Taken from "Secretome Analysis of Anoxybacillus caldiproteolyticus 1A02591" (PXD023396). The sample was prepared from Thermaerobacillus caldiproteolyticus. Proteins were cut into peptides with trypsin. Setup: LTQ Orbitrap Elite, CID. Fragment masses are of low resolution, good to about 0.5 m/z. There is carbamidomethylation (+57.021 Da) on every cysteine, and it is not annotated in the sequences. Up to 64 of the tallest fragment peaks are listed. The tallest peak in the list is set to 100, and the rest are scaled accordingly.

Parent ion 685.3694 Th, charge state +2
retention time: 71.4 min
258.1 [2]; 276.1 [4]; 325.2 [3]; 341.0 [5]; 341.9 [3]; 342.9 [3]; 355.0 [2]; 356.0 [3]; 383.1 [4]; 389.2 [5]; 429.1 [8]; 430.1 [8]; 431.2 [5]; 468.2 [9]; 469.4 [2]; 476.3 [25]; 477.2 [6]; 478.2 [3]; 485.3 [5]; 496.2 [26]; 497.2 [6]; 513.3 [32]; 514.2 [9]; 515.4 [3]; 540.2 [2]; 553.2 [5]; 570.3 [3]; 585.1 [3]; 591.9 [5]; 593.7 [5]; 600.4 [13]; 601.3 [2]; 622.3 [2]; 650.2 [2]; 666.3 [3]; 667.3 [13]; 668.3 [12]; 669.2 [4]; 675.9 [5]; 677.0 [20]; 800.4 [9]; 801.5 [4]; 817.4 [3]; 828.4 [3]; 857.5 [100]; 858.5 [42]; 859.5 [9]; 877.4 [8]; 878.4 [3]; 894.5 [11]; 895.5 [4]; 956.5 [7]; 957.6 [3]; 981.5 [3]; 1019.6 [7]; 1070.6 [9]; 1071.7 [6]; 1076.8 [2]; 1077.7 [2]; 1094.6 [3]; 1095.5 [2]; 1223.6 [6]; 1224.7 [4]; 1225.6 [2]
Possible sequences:
1. GIENVGNPISLEK - confident, 99%
PTMs: none
Chemical formula: C59H100N16O21
Mass error: -0.5 ppm
Backbone bonds with an ion: 9 of 12
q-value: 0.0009
Source protein: Iron complex transport system substrate-binding protein (HNR31_002024, A0A7V9Z752)
Residues: 103-115
Organism: Thermaerobacillus caldiproteolyticus
Observed mass: 1368.724 Da
Residues whose order the peaks leave open: G1-I2, N7-I9
Peak labels:
276.1: y2
389.2: y3
476.3: y4
800.4: y7
857.5: y8
956.5: y9
1070.6: y10
600.4: y11²⁺
513.3: b5
570.3: b6
894.5: b9
981.5: b10
1094.6: b11
1223.6: b12
258.1: y2-H2O
496.2: b5-NH3
553.2: b6-NH3
666.3: b7-H2O
667.3: b7-NH3
877.4: b9-NH3
485.3: a5
477.2: y4 13C
497.2: b5-NH3 13C
514.2: b5 13C
801.5: y7 13C
858.5: y8 13C
878.4: b9-NH3 13C
895.5: b9 13C
957.6: y9 13C
1071.7: y10 13C
1095.5: b11 13C
1224.7: b12 13C